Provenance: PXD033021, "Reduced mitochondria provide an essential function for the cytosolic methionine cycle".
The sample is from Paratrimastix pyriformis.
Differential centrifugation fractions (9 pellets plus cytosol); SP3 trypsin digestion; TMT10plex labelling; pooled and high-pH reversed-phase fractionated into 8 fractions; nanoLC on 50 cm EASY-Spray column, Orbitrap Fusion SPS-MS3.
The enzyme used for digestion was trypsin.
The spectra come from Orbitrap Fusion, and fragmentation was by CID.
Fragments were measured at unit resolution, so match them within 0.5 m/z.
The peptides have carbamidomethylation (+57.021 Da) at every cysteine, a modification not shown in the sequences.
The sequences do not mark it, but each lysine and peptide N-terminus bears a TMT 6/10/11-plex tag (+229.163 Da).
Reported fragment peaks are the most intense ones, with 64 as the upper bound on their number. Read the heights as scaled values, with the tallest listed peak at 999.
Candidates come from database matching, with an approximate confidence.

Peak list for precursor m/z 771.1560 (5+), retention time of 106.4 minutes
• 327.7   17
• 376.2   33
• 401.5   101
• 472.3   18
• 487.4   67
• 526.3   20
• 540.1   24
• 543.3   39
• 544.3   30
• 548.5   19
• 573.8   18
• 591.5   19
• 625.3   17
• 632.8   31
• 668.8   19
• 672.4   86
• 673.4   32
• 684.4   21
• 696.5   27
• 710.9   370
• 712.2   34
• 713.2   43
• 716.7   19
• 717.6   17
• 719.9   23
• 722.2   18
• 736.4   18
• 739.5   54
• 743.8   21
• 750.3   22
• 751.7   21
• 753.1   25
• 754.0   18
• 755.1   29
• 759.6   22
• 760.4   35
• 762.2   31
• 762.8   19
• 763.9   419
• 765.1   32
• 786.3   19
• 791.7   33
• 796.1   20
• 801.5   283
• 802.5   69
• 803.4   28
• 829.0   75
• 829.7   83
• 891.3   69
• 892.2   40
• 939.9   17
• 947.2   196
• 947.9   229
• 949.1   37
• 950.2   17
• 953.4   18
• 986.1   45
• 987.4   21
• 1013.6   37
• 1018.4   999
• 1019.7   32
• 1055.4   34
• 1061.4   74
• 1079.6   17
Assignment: AGEGQEPDPAWEQAEELEHEEDEFYHGHK
Conf.: confident
Competing matches: none close
Chemical formula: C163[13C]8H241N41[15N]2O59
Monoisotopic mass: 3850.7389 Da
Precursor mass error: +1.2 ppm
Share of listed intensity explained: 21%
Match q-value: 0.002
Protein match: Hyaluronan/mRNA-binding protein domain-containing protein (PAPYR_10430, A0ABQ8U5Z8)
Protein positions: 164-192
Interpreted peaks:
m/z 376.2: y1 +K
m/z 947.2: y21 3+
m/z 487.4: b3 +AGE
m/z 672.4: b5 +GQ
m/z 801.5: b6 +E
m/z 401.5: b6 2+
m/z 1013.6: b8 +PD
m/z 673.4: b5 iso1
m/z 802.5: b6 iso1